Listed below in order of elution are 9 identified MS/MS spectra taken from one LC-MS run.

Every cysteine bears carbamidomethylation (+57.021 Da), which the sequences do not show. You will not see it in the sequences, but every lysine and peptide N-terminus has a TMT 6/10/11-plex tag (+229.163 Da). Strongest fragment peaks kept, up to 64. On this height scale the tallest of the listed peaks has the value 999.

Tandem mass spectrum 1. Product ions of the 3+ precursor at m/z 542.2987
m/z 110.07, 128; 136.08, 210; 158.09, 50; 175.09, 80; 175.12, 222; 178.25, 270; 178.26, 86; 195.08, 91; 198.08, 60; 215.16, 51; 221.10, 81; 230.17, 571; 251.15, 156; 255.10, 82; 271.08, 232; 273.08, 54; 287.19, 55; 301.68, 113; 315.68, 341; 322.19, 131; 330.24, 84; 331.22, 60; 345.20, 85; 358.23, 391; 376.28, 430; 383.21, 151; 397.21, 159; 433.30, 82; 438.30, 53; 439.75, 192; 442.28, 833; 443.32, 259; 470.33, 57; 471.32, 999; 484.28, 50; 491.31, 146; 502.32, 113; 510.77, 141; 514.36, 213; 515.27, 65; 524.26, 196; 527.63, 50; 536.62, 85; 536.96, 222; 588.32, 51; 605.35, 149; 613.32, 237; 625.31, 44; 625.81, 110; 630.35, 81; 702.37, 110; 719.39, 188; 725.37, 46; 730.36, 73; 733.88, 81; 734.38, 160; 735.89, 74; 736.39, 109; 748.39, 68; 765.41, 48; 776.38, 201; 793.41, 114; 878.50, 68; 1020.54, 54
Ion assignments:
y(1): 376.28
y(2): 491.31
y(3): 605.35
y(4): 719.39
b(2)²⁺: 251.15
b(3): 630.35
b(3)²⁺: 315.68
b(4): 793.41
b(4)²⁺: 397.21
b(6): 1020.54
b(6)²⁺: 510.77
b(8)²⁺: 625.31
y(3)-NH3: 588.32
y(4)-NH3: 702.37
b(2)-NH3: 484.28
b(3)-NH3: 613.32
b(4)-NH3: 776.38
a(4): 765.41
p-NH3³⁺: 536.62
immonium Y: 136.08
cleaved tag: 230.17
Putative peptide: RDEYINNDK, probability 99%
Elemental formula: C64[13C]8H115N17[15N]2O23 | Theoretical neutral mass: 1623.8622 Da

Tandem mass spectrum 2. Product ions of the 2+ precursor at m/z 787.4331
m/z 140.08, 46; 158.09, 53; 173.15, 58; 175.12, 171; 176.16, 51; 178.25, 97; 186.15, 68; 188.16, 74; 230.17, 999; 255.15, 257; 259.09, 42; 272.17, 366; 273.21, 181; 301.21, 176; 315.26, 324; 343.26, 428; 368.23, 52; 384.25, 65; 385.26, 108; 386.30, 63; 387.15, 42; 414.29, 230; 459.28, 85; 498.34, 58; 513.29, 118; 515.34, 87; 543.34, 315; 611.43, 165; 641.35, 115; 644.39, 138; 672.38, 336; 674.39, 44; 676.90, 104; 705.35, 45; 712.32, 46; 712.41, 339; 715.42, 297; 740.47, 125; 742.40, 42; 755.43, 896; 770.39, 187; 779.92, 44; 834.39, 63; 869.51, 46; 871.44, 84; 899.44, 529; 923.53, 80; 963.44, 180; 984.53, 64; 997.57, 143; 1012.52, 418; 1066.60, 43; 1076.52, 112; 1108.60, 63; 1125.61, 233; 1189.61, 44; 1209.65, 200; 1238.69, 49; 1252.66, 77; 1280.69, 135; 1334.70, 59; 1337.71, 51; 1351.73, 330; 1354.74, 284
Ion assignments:
y(1): 175.12
y(2): 272.17
y(3): 385.26
y(4): 498.34
y(5): 611.43
y(6): 740.47
y(7): 869.51
y(8): 997.57
b(1): 301.21
b(4): 705.35
b(5): 834.39
b(6): 963.44
b(7): 1076.52
b(8): 1189.61
y(1)-NH3: 158.09
y(2)-NH3: 255.15
y(3)-NH3: 368.23
y(9)-H2O: 1108.60
y(10)-CH4SO: 1209.65
b(2)-CH4SO: 384.25
b(3)-CH4SO: 513.29
b(4)-CH4SO: 641.35
b(5)-CH4SO: 770.39
b(6)-CH4SO: 899.44
b(7)-CH4SO: 1012.52
b(8)-CH4SO: 1125.61
b(9)-CH4SO: 1238.69
a(1): 273.21
p-CH4SO²⁺: 755.43
EQE internal: 387.15
cleaved tag: 230.17
Putative peptide: AM(ox)EQEELIIPR, probability 99%
Elemental formula: C65[13C]4H117N16[15N]O22S | Theoretical neutral mass: 1572.8384 Da

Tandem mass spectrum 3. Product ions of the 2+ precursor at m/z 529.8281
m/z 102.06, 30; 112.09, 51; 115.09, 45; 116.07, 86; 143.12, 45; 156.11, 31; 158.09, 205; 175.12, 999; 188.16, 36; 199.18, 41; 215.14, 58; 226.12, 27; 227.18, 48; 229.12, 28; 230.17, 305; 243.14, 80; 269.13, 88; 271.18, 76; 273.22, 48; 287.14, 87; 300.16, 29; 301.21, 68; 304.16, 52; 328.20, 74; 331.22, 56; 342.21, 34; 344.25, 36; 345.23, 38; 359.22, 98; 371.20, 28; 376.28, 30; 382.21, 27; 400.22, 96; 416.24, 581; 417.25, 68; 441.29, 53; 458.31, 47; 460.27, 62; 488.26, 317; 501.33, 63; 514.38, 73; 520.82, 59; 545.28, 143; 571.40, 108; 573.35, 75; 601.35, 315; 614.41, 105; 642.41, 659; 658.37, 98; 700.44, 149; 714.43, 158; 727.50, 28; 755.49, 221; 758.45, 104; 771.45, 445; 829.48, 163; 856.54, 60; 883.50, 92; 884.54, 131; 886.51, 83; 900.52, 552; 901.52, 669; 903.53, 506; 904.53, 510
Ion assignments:
y(1): 175.12
y(3): 345.23
y(4): 458.31
y(5): 571.40
y(6): 700.44
b(1): 359.22
b(2): 488.26
b(3): 601.35
b(4): 714.43
b(5): 771.45
b(6): 884.54
y(1)-NH3: 158.09
y(2)-NH3: 271.18
y(3)-NH3: 328.20
y(4)-NH3: 441.29
a(1): 331.22
a(2): 460.27
a(3): 573.35
a(6): 856.54
p-H2O²⁺: 520.82
immonium E: 102.06
immonium R-NH3: 112.09
cleaved tag: 230.17
Putative peptide: EEILGLR, probability 85%; else EEILGIR, probability 10%
Mass alone cannot separate the I and L versions.
Elemental formula: C44[13C]4H84N11[15N]O14 | Theoretical neutral mass: 1057.6334 Da

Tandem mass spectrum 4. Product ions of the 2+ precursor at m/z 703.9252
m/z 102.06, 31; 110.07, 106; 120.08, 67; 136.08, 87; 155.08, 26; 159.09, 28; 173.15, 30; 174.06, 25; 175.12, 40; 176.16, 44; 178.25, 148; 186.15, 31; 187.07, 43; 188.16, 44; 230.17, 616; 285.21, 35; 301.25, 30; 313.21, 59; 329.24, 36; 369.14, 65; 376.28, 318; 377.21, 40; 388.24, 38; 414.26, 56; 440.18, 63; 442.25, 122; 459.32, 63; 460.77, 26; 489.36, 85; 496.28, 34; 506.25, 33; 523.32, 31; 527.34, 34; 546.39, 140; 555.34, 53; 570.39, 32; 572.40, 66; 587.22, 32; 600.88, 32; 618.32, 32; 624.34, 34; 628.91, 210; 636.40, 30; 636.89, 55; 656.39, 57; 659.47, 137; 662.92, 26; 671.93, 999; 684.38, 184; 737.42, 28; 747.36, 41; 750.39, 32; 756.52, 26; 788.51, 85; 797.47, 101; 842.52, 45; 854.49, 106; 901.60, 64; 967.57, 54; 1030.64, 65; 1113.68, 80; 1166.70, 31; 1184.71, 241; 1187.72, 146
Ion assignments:
y(1): 376.28
y(2): 489.36
y(3): 546.39
y(4): 659.47
y(5): 788.51
y(6): 901.60
y(7): 1030.64
b(1): 377.21
b(2): 506.25
b(2)-CH4SO: 442.25
b(3)-CH4SO: 555.34
b(4)-CH4SO: 684.38
b(5)-CH4SO: 797.47
b(6)-CH4SO: 854.49
b(7)-CH4SO: 967.57
p-CH4SO²⁺: 671.93
immonium E: 102.06
cleaved tag: 230.17
Putative peptide: M(ox)ELELGLK, probability 99%
Elemental formula: C57[13C]8H113N11[15N]2O18S | Theoretical neutral mass: 1405.8256 Da

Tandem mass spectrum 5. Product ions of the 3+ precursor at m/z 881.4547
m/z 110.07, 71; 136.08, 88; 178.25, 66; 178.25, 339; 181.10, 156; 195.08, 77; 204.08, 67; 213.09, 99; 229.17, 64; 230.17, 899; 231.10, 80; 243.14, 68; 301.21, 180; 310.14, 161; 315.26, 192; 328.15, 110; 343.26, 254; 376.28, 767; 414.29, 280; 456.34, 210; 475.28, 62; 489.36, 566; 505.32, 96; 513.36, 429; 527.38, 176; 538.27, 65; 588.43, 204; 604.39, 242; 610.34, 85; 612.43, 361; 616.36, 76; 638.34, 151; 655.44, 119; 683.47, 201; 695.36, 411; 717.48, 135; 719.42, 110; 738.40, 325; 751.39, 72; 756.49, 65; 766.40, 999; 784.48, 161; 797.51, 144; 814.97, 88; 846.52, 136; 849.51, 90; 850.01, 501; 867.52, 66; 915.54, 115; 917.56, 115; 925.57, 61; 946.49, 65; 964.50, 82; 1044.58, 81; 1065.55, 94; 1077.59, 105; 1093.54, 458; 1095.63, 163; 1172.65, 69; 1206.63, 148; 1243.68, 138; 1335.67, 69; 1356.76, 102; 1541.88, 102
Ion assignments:
y(1): 376.28
y(2): 489.36
y(3): 588.43
y(4): 717.48
y(5): 846.52
y(6): 917.56
y(7): 1077.59
b(3): 475.28
b(4): 638.34
b(5): 695.36
b(6): 766.40
b(8): 964.50
b(9): 1093.54
b(10): 1206.63
b(11): 1335.67
b(8)-H2O: 946.49
a(4): 610.34
a(6): 738.40
a(9): 1065.55
PTE-H2O internal: 310.14
PTE internal: 328.15
immonium Y: 136.08
cleaved tag: 230.17
Putative peptide: GTSYGAPTEIETECAEEVIK, probability 99%
Elemental formula: C108[13C]8H186N24[15N]2O41S | Theoretical neutral mass: 2641.3199 Da
Further peaks fit a co-eluting peptide: ILAQEM(ox)LDVEK (2+), giving b(2) 456.34, y(2) 505.32, b(3) 527.38, y(3) 604.39, b(4) 655.44, y(4) 719.42, b(5) 784.48

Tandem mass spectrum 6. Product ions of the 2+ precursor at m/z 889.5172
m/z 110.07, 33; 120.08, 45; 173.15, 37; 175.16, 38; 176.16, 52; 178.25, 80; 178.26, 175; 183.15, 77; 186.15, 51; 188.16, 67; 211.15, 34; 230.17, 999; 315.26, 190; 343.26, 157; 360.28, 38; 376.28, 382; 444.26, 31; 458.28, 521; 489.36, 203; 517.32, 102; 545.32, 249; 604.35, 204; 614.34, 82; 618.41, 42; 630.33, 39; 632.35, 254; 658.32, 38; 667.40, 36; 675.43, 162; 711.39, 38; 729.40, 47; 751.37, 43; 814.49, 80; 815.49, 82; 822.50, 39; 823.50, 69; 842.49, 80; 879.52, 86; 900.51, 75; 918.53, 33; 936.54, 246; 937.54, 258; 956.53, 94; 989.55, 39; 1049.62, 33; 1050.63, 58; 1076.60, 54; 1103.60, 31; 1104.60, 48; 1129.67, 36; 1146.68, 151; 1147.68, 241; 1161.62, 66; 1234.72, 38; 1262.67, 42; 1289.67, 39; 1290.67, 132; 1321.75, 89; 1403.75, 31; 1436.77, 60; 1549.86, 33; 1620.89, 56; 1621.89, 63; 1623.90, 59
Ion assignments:
y(1): 376.28
y(2): 489.36
y(3): 618.41
y(4): 675.43
y(5): 822.50
y(6): 879.52
y(7): 936.54
y(8): 1049.62
y(9): 1146.68
b(1): 343.26
b(2): 458.28
b(3): 545.32
b(4): 632.35
b(5): 729.40
b(6): 842.49
b(8): 956.53
b(9): 1103.60
b(11): 1289.67
y(7)-H2O: 918.53
b(4)-H2O: 614.34
b(5)-H2O: 711.39
a(1): 315.26
a(3): 517.32
a(4): 604.35
a(6): 814.49
PI-CO internal: 183.15
PI internal: 211.15
immonium F: 120.08
cleaved tag: 230.17
a(6) 13C: 815.49
y(7) 13C: 937.54
Putative peptide: LDSSPIGGFGELK, probability 99%
Elemental formula: C75[13C]8H134N16[15N]2O24 | Theoretical neutral mass: 1777.0027 Da

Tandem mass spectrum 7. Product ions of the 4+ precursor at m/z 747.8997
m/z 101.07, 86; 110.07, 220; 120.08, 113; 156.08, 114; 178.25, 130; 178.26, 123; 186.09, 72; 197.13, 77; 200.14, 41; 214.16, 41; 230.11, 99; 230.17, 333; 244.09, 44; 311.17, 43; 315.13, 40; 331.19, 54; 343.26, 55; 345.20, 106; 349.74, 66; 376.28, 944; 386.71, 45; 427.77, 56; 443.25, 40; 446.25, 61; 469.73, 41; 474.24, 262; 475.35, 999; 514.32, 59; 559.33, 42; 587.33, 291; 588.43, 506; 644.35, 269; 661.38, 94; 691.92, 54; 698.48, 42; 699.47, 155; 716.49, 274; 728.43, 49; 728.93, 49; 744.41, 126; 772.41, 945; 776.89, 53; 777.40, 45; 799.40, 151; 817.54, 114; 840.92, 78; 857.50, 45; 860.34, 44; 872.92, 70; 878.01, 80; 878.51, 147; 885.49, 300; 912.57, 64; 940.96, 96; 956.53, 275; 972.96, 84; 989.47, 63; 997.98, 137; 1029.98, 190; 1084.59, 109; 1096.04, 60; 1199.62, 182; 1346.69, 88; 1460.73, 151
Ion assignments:
y(1): 376.28
y(2): 475.35
y(3): 588.43
y(4): 716.49
y(5): 817.54
b(1): 345.20
b(2): 474.24
b(3): 587.33
b(4): 644.35
b(5): 772.41
b(6): 885.49
b(7): 956.53
b(8): 1084.59
b(9): 1199.62
b(10): 1346.69
b(11): 1460.73
b(12)²⁺: 799.40
b(13)²⁺: 872.92
b(15)²⁺: 972.96
b(16)²⁺: 1029.98
y(4)-H2O: 698.48
y(4)-NH3: 699.47
y(7)-NH3²⁺: 514.32
a(2): 446.25
a(3): 559.33
a(5): 744.41
a(6): 857.50
GQ internal: 186.09
TQ internal: 230.11
QD internal: 244.09
AQD internal: 315.13
immonium Q: 101.07
immonium H: 110.07
immonium F: 120.08
cleaved tag: 230.17
Putative peptide: DELGQLAQDFNHM(ox)AENLTQLVK, probability 99%
Elemental formula: C124[13C]8H212N32[15N]2O42S | Theoretical neutral mass: 2987.5428 Da

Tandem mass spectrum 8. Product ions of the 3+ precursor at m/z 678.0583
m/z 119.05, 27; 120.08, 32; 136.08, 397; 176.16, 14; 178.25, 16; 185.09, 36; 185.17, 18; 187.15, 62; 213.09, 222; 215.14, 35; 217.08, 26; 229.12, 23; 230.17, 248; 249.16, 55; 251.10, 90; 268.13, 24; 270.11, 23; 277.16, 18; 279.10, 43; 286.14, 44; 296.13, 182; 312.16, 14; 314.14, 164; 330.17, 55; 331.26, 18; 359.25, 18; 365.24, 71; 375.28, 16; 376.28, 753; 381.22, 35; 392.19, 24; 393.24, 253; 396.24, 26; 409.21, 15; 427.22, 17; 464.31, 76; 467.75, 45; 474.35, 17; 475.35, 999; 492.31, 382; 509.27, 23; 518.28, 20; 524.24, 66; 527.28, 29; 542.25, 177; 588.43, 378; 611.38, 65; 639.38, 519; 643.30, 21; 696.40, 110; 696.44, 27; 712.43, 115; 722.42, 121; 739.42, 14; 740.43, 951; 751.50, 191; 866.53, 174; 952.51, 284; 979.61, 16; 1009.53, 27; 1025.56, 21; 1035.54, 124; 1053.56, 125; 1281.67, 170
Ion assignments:
y(1): 376.28
y(2): 475.35
y(3): 588.43
y(4): 751.50
y(5): 866.53
y(6): 979.61
b(1): 393.24
b(2): 492.31
b(3): 639.38
b(4): 740.43
b(6): 952.51
b(7): 1053.56
b(9): 1281.67
y(1)-NH3: 359.25
b(4)-H2O: 722.42
b(7)-H2O: 1035.54
a(1): 365.24
a(2): 464.31
a(3): 611.38
a(4): 712.43
a(7): 1025.56
PD-CO internal: 185.09
TL-CO internal: 187.15
PD internal: 213.09
TL internal: 215.14
DT internal: 217.08
LD internal: 229.12
YL-CO internal: 249.16
DY-CO internal: 251.10
YL internal: 277.16
DY internal: 279.10
TPD-H2O internal: 296.13
DTL-H2O internal: 312.16
TPD internal: 314.14
DTL internal: 330.17
LDY internal: 392.19
PDTL internal: 427.22
PDTLD internal: 542.25
immonium F: 120.08
immonium Y: 136.08
cleaved tag: 230.17
Putative peptide: YVFTPDTLDYLVK, probability 99%
Elemental formula: C92[13C]8H152N16[15N]2O26 | Theoretical neutral mass: 2031.1334 Da

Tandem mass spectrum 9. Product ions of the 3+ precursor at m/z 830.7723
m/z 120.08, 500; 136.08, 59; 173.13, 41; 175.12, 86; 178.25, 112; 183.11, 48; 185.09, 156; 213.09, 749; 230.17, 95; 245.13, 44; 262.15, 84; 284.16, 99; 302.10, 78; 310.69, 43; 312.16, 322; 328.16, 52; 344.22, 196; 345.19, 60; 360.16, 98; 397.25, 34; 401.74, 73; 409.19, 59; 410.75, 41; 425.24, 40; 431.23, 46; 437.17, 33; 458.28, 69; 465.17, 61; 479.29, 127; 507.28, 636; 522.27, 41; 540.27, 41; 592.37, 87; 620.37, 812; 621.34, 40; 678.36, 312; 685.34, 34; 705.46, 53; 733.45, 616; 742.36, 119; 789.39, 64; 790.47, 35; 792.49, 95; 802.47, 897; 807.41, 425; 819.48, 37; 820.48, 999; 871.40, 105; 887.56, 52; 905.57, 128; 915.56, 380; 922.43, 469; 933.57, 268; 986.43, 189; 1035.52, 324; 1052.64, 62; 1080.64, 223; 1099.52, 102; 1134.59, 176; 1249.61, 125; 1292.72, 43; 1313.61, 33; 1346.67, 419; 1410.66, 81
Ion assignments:
y(1): 175.12
y(2): 262.15
y(3): 409.19
y(4): 522.27
y(5): 685.34
y(6): 742.36
y(7): 871.40
y(8): 986.43
y(9): 1099.52
y(11): 1313.61
y(12): 1410.66
b(1): 344.22
b(2): 507.28
b(3): 620.37
b(4): 733.45
b(5): 820.48
b(6): 933.57
b(7): 1080.64
b(9): 1292.72
y(2)-NH3: 245.13
y(3)-CH4SO: 345.19
y(4)-CH4SO: 458.28
y(5)-CH4SO: 621.34
y(6)-CH4SO: 678.36
y(7)-CH4SO: 807.41
y(8)-CH4SO: 922.43
y(9)-CH4SO: 1035.52
y(10)-CH4SO: 1134.59
y(11)-CH4SO: 1249.61
y(12)-CH4SO: 1346.67
b(5)-H2O: 802.47
b(6)-H2O: 915.56
a(2): 479.29
a(3): 592.37
a(4): 705.46
a(5): 792.49
a(6): 905.57
a(7): 1052.64
PD-CO internal: 185.09
PD internal: 213.09
DEG internal: 302.10
PDV internal: 312.16
FPD internal: 360.16
PDVI internal: 425.24
DEGY internal: 465.17
PDVID internal: 540.27
immonium F: 120.08
immonium Y: 136.08
cleaved tag: 230.17
Putative peptide: NYLLSIFPDVIDEGYIM(ox)SR, probability 99%
Elemental formula: C111[13C]4H177N24[15N]O34S | Theoretical neutral mass: 2489.2715 Da

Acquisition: The material is from Desulfitobacterium hafniense DCB-2. Recorded for this sample: strain: DCB-2; material: cells; extract: OFF-Gel peptide fraction; fraction: 01. Proteolysis was carried out with trypsin. Precursors were fragmented using HCD; instrument: Orbitrap Fusion Lumos.